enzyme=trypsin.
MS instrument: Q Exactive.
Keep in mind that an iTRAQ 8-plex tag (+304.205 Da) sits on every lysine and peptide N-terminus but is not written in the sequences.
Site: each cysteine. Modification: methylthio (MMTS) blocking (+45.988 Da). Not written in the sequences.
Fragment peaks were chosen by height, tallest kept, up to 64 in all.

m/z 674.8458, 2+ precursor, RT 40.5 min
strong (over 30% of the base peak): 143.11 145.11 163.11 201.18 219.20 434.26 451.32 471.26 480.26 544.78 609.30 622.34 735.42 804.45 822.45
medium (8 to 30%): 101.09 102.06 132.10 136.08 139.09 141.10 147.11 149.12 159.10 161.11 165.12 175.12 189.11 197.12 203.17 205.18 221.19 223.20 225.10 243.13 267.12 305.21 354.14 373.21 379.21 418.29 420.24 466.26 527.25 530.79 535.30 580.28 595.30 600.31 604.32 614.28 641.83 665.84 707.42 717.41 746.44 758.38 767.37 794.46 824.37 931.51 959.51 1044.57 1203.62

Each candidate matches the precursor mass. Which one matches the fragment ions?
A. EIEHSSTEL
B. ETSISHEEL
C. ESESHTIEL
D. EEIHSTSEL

B, i.e. ETSISHEEL.

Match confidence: near certain, 99%
Peaks accounted for:
mz,ion
527.25,y4
614.28,y5
434.26,b1
535.30,b2
622.34,b3
735.42,b4
822.45,b5
959.51,b6
480.26,b6++
544.78,b7++
609.30,b8++
243.13,y2-H2O
604.32,b3-H2O
717.41,b4-H2O
804.45,b5-H2O
471.26,b6-H2O++
707.42,a4
794.46,a5
931.51,a6
665.84,parent-H2O++
354.14,int. SHE
305.21,whole tag